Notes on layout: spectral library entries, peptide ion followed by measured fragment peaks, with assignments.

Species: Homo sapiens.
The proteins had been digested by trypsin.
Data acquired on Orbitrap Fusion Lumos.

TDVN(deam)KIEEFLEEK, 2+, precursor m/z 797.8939
<p m="136.075" h="27"/>
<p m="147.113" h="40"/> = y_1
<p m="171.077" h="17"/>
<p m="175.119" h="23"/>
<p m="178.220" h="20"/>
<p m="183.149" h="23"/>
<p m="189.087" h="15"/> = a_2
<p m="197.166" h="11"/>
<p m="211.145" h="18"/>
<p m="217.082" h="73"/> = b_2
<p m="226.119" h="23"/>
<p m="244.130" h="32"/> = N(deam)K internal
<p m="258.145" h="56"/> = y_2-H2O
<p m="259.095" h="12"/> = EE internal
<p m="276.156" h="50"/> = y_2
<p m="316.151" h="16"/> = b_3
<p m="326.173" h="12"/>
<p m="339.241" h="20"/>
<p m="385.210" h="11"/>
<p m="387.189" h="31"/> = y_3-H2O
<p m="400.228" h="18"/>
<p m="405.198" h="27"/> = y_3
<p m="427.234" h="12"/>
<p m="431.179" h="20"/> = b_4
<p m="456.296" h="17"/>
<p m="457.293" h="17"/>
<p m="458.299" h="22"/>
<p m="580.293" h="10"/>
<p m="654.346" h="15"/> = b_6-H2O
<p m="665.353" h="28"/> = y_5
<p m="667.420" h="14"/>
<p m="672.362" h="28"/> = b_6
<p m="689.851" h="13"/> = y_11^2+
<p m="690.368" h="20"/>
<p m="730.399" h="18"/>
<p m="747.370" h="13"/> = y_12^2+
<p m="780.457" h="19"/>
<p m="789.395" h="14"/> = precursor-NH3^2+
<p m="794.398" h="27"/> = y_6
<p m="828.413" h="14"/>
<p m="829.428" h="16"/>
<p m="857.440" h="11"/>
<p m="923.442" h="84"/> = y_7
<p m="925.515" h="39"/>
<p m="926.521" h="100"/>
<p m="930.448" h="25"/> = b_8
<p m="958.499" h="18"/>
<p m="976.526" h="13"/>
<p m="1036.527" h="74"/> = y_8
<p m="1039.614" h="22"/>
<p m="1040.608" h="25"/>
<p m="1059.481" h="14"/>
<p m="1077.505" h="22"/> = b_9
<p m="1105.572" h="26"/>
<p m="1106.547" h="13"/>
<p m="1137.613" h="10"/>
<p m="1154.574" h="13"/>
<p m="1164.623" h="32"/> = y_9
<p m="1167.694" h="13"/>
<p m="1168.712" h="24"/>
<p m="1279.649" h="33"/> = y_10
<p m="1319.650" h="14"/> = b_11
<p m="1327.617" h="12"/>
<p m="1378.777" h="13"/>
Assignment confidence: secure

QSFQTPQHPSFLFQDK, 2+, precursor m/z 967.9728
<p m="173.128" h="12"/>
<p m="175.119" h="11"/>
<p m="178.216" h="19"/>
<p m="201.123" h="18"/>
<p m="204.135" h="24"/>
<p m="212.103" h="11"/>
<p m="216.097" h="13"/> = b_2
<p m="251.150" h="18"/>
<p m="262.140" h="27"/> = y_2
<p m="276.134" h="20"/> = FQ internal
<p m="296.197" h="13"/>
<p m="332.195" h="17"/>
<p m="333.196" h="20"/>
<p m="335.176" h="30"/> = a_3
<p m="343.161" h="11"/>
<p m="345.156" h="15"/> = b_3-H2O
<p m="363.170" h="34"/> = b_3
<p m="372.187" h="17"/> = y_3-H2O
<p m="373.168" h="16"/> = y_3-NH3
<p m="375.204" h="25"/>
<p m="390.198" h="11"/> = y_3
<p m="434.245" h="25"/>
<p m="446.283" h="17"/>
<p m="473.215" h="16"/> = b_4-H2O
<p m="474.202" h="11"/> = b_4-NH3
<p m="524.286" h="11"/>
<p m="537.269" h="21"/> = y_4
<p m="575.248" h="23"/> = b_5-NH3
<p m="593.349" h="11"/>
<p m="630.368" h="39"/>
<p m="650.351" h="15"/> = y_5
<p m="723.375" h="10"/>
<p m="725.873" h="11"/>
<p m="798.435" h="18"/>
<p m="807.406" h="14"/>
<p m="821.396" h="20"/>
<p m="835.402" h="17"/>
<p m="853.534" h="11"/>
<p m="861.435" h="10"/>
<p m="884.459" h="15"/> = y_7
<p m="909.433" h="15"/>
<p m="936.447" h="18"/> = b_8-H2O
<p m="937.437" h="16"/> = b_8-NH3
<p m="951.515" h="22"/>
<p m="954.456" h="14"/> = b_8
<p m="959.476" h="32"/> = precursor-NH3^2+
<p m="981.507" h="100"/> = y_8
<p m="1016.520" h="12"/>
<p m="1100.557" h="13"/> = y_9-H2O
<p m="1110.643" h="14"/>
<p m="1118.575" h="21"/> = y_9
<p m="1120.560" h="14"/>
<p m="1138.634" h="25"/>
<p m="1229.612" h="11"/> = y_10-NH3
<p m="1251.563" h="10"/>
<p m="1305.654" h="43"/>
<p m="1324.658" h="16"/>
<p m="1326.656" h="10"/> = y_11-NH3
<p m="1343.685" h="90"/> = y_11
<p m="1444.741" h="19"/> = y_12
<p m="1445.712" h="16"/>
<p m="1450.751" h="16"/>
<p m="1501.788" h="13"/>
<p m="1601.831" h="11"/>
Assignment confidence: secure